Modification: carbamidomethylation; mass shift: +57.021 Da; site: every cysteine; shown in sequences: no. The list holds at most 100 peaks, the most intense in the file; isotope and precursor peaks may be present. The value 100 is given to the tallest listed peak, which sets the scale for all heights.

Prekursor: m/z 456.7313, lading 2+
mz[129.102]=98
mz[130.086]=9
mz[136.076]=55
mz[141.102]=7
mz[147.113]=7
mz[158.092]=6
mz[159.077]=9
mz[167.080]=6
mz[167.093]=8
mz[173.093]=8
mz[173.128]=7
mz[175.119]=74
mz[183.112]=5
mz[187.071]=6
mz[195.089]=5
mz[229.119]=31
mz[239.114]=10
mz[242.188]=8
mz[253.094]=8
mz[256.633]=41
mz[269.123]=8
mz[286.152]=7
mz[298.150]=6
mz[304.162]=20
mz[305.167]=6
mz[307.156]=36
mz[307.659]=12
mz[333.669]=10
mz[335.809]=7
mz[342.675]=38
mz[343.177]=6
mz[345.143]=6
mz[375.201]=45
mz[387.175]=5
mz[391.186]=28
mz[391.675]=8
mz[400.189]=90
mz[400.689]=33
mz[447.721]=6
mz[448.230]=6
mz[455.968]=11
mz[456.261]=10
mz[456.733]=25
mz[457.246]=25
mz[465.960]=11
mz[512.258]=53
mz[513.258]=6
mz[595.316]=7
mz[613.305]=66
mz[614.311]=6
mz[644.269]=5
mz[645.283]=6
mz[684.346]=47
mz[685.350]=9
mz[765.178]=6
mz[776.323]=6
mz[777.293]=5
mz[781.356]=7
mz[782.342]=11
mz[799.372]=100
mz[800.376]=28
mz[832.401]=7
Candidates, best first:
1. LDATHAER [0.99]
Theoretical neutral mass: 911.4461 Da | Mass error: +2.1 ppm | Share of listed intensity explained: 72% | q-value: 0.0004 | Taxon: Homo sapiens | Neutral mass: 911.448 Da | Peptide ends: one end was not made by the enzyme | Residues the ladder does not order: none
Peak identities:
| m/z | ion |
|---|---|
| 158.092 | y1-NH3 |
| 159.077 | DA-CO internal |
| 173.093 | AT internal |
| 175.119 | y1 |
| 187.071 | DA internal |
| 229.119 | b2 |
| 239.114 | TH internal |
| 256.633 | y4^2 |
| 286.152 | y2-H2O |
| 298.150 | y5-H2O^2 |
| 304.162 | y2 |
| 305.167 | y2+i |
| 307.156 | y5^2 |
| 307.659 | y5^2+i |
| 333.669 | y6-H2O^2 |
| 342.675 | y6^2 |
| 343.177 | y6^2+i |
| 375.201 | y3 |
| 391.186 | y7-H2O^2 |
| 391.675 | y7-NH3^2 |
| 400.189 | y7^2 |
| 400.689 | y7^2+i |
| 447.721 | prec-H2O^2 |
| 456.733 | prec^2 |
| 512.258 | y4 |
| 513.258 | y4+i |
| 613.305 | y5 |
| 614.311 | y5+i |
| 684.346 | y6 |
| 685.350 | y6+i |
| 781.356 | y7-H2O |
| 782.342 | y7-NH3 |
| 799.372 | y7 |
| 800.376 | y7+i |

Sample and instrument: Organism of origin: Homo sapiens. Conditions of this sample: material: lens fiber cells; extract: urea-insoluble fraction; lens region: inner nucleus. Peptides were generated by digestion with trypsin. Recorded with HCD fragmentation (instrument: Q Exactive).